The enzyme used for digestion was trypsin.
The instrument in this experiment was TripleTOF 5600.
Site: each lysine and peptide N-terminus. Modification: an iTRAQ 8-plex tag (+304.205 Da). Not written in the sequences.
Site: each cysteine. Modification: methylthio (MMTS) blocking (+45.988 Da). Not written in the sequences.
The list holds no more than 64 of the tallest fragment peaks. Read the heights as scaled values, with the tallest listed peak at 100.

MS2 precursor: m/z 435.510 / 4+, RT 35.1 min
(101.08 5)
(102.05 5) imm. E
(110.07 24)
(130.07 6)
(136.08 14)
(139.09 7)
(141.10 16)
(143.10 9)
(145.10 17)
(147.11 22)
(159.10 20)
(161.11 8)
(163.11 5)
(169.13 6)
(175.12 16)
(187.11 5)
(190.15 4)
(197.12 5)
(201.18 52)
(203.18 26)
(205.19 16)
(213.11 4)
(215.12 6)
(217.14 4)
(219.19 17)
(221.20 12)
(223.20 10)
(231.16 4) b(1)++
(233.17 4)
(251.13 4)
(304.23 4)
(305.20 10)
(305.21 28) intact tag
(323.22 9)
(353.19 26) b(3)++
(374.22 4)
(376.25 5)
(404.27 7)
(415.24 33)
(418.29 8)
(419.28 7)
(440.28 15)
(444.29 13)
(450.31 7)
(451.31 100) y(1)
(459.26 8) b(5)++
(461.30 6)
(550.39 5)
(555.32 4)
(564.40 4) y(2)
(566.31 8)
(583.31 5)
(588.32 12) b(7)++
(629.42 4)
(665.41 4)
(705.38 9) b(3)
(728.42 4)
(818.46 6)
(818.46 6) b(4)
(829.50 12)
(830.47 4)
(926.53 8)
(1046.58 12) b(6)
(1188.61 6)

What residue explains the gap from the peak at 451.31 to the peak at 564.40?
The spacing of 113.09 matches leucine or isoleucine (L/I), whose residue mass is 113.08.

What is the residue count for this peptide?
The peptide is 9 residues long.

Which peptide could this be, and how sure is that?
- REDLVEEIK	99%

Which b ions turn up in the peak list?
b1, b3, b4, b5, b6 and b7.

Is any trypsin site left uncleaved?
The enzyme failed to cut after R1, giving a count of 1.

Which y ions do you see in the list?
y1 and y2.